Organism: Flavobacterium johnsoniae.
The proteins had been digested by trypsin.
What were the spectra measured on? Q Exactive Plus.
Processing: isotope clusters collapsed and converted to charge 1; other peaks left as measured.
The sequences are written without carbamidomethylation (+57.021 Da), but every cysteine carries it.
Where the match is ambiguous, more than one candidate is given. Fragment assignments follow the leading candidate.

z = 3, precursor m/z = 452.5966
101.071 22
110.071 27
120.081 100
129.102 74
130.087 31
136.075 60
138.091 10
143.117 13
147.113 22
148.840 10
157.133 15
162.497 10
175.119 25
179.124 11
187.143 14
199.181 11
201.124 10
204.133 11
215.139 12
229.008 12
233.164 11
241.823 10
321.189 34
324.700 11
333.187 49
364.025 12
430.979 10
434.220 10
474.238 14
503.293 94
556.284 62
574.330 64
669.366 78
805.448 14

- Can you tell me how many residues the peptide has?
  13 residues.

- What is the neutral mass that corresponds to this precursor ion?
  1354.768 Da, calculated as (m/z − 1.00728) × 3.

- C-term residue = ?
  Arginine (R).

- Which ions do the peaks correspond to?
  143.117 [a2], 175.119 [y1], 333.187 [y3], 503.293 [y5], 556.284 [b5], 574.330 [y6], 669.366 [b6]

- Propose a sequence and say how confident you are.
  1) IGRNDLLAGIASR (confidence 99%)

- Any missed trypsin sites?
  After R3; 1 in total.

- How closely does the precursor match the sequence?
  Calculated m/z 452.5966 implies an error of -0.1 ppm.